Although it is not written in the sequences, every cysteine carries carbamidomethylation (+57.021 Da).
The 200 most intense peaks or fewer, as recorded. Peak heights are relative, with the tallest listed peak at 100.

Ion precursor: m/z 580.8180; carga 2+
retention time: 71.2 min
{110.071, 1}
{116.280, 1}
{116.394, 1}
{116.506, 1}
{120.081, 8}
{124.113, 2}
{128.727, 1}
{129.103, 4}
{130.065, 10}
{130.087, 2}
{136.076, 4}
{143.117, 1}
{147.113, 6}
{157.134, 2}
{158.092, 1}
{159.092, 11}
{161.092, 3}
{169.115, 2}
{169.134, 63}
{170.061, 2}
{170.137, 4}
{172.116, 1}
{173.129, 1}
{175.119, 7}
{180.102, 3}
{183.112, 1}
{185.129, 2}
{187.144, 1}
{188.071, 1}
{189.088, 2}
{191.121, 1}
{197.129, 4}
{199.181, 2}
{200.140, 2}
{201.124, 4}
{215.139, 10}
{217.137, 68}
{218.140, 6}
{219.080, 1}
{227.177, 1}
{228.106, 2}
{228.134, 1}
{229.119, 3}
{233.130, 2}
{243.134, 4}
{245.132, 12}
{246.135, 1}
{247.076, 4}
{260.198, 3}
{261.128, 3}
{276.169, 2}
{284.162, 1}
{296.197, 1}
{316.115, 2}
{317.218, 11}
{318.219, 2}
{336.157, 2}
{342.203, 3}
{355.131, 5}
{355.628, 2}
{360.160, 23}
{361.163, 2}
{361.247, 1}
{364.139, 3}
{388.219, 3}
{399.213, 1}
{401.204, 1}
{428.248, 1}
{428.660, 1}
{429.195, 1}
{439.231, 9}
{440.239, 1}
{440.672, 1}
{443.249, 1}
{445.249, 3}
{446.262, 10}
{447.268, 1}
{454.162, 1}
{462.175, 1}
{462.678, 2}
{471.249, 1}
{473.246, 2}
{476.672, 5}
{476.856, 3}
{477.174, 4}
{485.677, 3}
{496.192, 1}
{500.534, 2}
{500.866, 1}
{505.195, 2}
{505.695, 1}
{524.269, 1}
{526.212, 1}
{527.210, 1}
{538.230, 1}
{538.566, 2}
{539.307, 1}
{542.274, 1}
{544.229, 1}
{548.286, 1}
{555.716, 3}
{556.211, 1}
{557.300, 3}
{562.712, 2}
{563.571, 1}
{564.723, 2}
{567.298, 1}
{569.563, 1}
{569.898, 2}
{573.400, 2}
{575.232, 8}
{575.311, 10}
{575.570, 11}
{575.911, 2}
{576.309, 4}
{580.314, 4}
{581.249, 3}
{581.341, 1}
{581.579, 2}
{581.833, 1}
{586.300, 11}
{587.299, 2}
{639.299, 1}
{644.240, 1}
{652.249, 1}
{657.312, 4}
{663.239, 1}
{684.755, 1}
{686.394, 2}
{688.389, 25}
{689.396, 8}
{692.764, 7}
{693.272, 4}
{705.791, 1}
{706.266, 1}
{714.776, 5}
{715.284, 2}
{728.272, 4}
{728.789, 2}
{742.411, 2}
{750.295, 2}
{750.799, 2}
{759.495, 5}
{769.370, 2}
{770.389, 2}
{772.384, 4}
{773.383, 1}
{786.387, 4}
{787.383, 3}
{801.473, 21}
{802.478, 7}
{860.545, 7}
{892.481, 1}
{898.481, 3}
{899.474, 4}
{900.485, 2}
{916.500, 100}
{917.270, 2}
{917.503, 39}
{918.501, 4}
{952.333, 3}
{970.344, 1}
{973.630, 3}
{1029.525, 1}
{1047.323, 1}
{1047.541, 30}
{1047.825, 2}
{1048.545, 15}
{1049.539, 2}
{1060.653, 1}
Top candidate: LMDLLEEGLK (confidence 99%)
Formula: C51H89N11O17S
Theoretical neutral mass: 1159.6159 Da
Intensity explained: 56%
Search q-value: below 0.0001
From protein: Arginine--tRNA ligase, cytoplasmic (Rars1, Q9D0I9)
Protein positions: 462-471
Species: Mus musculus
Precursor neutral mass: 1159.621 Da
Residues the ladder does not order: none
Matched peaks: 129.10 y1-18, 130.09 y1-17, 147.11 y1, 199.18 int LL-28, 201.12 int DL-28, 215.14 int LE-28, 217.14 a2, 218.14 a2 iso1, 219.08 int MD-28, 227.18 int LL, 229.12 int DL, 243.13 int LE, 245.13 b2, 246.14 b2 iso1, 247.08 int MD, 260.20 y2, 316.12 int EEG, 317.22 y3, 318.22 y3 iso1, 342.20 int DLL, 360.16 b3, 361.16 b3 iso1, 428.25 y4-18, 445.25 a4, 446.26 y4, 447.27 y4 iso1, 471.25 int DLLE, 473.25 b4, 524.27 y9^2, 557.30 y5-18, 575.31 y5, 576.31 y5 iso1, 688.39 y6, 689.40 y6 iso1, 801.47 y7, 802.48 y7 iso1, 899.47 y8-17, 900.49 y8-17 iso1, 916.50 y8, 917.50 y8 iso1, 918.50 y8 iso2, 1029.53 y9-18, 1047.54 y9, 1048.55 y9 iso1

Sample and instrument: The sample comes from Mus musculus. Recorded for this sample: material: primary myoblasts; genotype: floxed control (Tnf flox); time: 2 days differentiation; extract: nuclear protein fraction. The sample was digested using trypsin. Spectra were recorded on Orbitrap Exploris 480 using HCD fragmentation.